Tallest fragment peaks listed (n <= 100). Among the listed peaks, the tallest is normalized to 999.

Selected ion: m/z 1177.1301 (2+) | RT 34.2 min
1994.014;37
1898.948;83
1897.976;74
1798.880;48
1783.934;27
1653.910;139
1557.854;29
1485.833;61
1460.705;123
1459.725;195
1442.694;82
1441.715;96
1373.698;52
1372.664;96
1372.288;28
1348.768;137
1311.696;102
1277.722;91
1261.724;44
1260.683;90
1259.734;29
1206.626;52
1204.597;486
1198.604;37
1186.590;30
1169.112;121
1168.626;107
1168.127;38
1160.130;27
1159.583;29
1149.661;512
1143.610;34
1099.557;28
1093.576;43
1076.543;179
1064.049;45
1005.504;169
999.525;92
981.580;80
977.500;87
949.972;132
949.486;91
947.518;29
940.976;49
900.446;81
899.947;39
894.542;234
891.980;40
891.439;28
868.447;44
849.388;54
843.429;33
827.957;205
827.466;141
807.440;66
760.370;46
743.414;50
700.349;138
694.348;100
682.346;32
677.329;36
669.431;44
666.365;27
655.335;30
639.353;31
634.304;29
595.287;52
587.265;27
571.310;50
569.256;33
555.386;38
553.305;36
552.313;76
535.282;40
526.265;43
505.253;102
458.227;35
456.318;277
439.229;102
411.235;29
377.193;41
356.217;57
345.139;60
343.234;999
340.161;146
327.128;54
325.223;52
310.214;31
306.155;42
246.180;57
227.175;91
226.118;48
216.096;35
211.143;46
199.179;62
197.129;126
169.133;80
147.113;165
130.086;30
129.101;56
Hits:
1. LLESQEPAHAQPASPQNVLPVK (99%)
Formula: C104H169N29O33; Precursor error: +0.8 ppm; Explained intensity: 79%; Bond coverage: 16 of 21; Neutral mass: 2352.246 Da; Order not fixed by the main ion series: S4-Q5, P7-A8, P12-A13, P15-Q16
Interpreted peaks:
129.101 y1-H2O
130.086 y1-NH3
147.113 y1
169.133 internal PV-CO
197.129 internal PV
199.179 a2
211.143 internal LP
216.096 internal SQ
226.118 internal QP
227.175 b2
246.180 y2
306.155 internal PAH
310.214 internal VLP
325.223 y3-H2O
327.128 internal ESQ-H2O
340.161 internal PQN
343.234 y3
345.139 internal ESQ
356.217 b3
377.193 internal PAHA
439.229 internal PQNV
456.318 y4
458.227 internal LESQ
505.253 internal PAHAQ
552.313 internal PQNVL
553.305 b5-H2O
555.386 y5
571.310 b5
595.287 internal PASPQN
639.353 y12++
666.365 y13-NH3++
669.431 y6
682.346 b6-H2O
700.349 b6
743.414 y14++
827.466 y16++
868.447 b8
891.439 b17-NH3++
891.980 y17++
894.542 y8
899.947 b17++
900.446 b17++ isotope
940.976 b18-NH3++
949.486 b18++
981.580 y9
999.525 y19++
1005.504 b9
1064.049 y20++
1076.543 b10
1149.661 y11
1168.127 precursor-H2O++
1168.626 precursor-NH3++
1186.590 b11-H2O
1204.597 b11
1259.734 y12-H2O
1260.683 y12-NH3
1277.722 y12
1348.768 y13
1372.664 b13
1441.715 b14-H2O
1442.694 b14-NH3
1459.725 b14
1485.833 y14
1653.910 y16
1798.880 b17
1897.976 b18
1994.014 b19-NH3

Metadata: Experimental condition: run type: standard. Fragmentation was carried out by HCD. The peptides are synthetic standards.